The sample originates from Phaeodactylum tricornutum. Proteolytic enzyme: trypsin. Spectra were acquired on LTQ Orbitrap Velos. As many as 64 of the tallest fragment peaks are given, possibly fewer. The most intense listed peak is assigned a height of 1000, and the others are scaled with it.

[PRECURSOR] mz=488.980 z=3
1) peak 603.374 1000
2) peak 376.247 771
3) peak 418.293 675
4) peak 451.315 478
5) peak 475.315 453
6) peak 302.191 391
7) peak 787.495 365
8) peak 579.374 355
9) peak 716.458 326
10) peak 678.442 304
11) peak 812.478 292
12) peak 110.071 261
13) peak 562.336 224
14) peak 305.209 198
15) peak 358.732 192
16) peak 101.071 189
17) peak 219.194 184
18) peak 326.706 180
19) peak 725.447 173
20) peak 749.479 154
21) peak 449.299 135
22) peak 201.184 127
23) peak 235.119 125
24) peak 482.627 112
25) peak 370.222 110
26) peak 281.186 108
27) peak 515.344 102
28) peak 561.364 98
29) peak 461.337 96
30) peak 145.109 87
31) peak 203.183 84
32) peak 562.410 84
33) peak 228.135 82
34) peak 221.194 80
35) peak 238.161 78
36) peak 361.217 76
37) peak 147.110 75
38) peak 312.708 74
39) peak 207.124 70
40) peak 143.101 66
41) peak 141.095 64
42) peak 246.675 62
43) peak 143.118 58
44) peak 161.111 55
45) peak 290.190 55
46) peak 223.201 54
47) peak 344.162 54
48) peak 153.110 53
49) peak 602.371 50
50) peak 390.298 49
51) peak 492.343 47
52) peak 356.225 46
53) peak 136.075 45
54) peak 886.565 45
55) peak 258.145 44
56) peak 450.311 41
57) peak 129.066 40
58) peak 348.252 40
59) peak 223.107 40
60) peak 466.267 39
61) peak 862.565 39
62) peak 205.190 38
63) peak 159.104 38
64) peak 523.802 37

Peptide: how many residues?
Peptide length = 8 residues.

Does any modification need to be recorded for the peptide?
Yes, it carries an iTRAQ 8-plex tag on the N-terminus and an iTRAQ 8-plex tag on K8.

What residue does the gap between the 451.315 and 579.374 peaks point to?
A difference of 128.059 is observed; it matches glutamine (Q), residue mass 128.059.

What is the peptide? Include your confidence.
{"(+304.21)-AVQLAVQK(+304.21)": "99%"}

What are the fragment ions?
603.374: b3
376.247: b1
451.315: y1
475.315: b2
787.495: b5
579.374: y2
716.458: b4
678.442: y3
305.209: cleaved tag
101.071: Q immonium
749.479: y4
561.364: y2-18
228.135: internal VQ
290.190: y2^2+
886.565: b6
348.252: a1
862.565: y5

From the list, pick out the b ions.
b1, b2, b3, b4, b5 and b6.

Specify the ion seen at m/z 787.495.
m/z 787.495 represents b5, namely the first 5 residues (AVQLA), charge 1+.

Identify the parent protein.
Branched-chain-amino-acid aminotransferase (PTTT1_LOCUS39446, A0A8J9TU29), residues 122 to 129.

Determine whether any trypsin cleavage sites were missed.
It has none.